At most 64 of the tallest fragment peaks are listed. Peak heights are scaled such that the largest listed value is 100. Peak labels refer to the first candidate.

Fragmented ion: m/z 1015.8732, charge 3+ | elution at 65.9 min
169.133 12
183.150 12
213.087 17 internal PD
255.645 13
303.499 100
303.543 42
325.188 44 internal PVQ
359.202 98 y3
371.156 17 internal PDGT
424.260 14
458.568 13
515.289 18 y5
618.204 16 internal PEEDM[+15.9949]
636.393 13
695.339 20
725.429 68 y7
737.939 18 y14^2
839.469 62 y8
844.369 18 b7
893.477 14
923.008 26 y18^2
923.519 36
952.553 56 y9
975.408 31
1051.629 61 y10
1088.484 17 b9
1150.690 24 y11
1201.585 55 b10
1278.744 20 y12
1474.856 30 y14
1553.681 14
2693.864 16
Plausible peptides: {"ILPEEDM[+15.9949]PFLPDGTPVQVVLNPLGVPSR": "highly likely"}
PTMs: oxidation on M7 | Theoretical neutral mass: 3044.5893 Da | Intensity explained: 65% | Bond coverage: 12 of 27 | Observed mass: 3044.598 Da | Order not fixed by the main ion series: I1-M7, P8-F9, P11-T14, P15-V16, P22-L23, G24-V25, P26-R28

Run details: The material is from Cohnella sp. Sample details: strain: 56 VKM B-36720; genome: JAZDQE000000000; material: culture supernatant (secretome); extract: in-gel tryptic digest. Protease for the digest: trypsin. Precursors were fragmented using HCD; instrument: Q Exactive HF.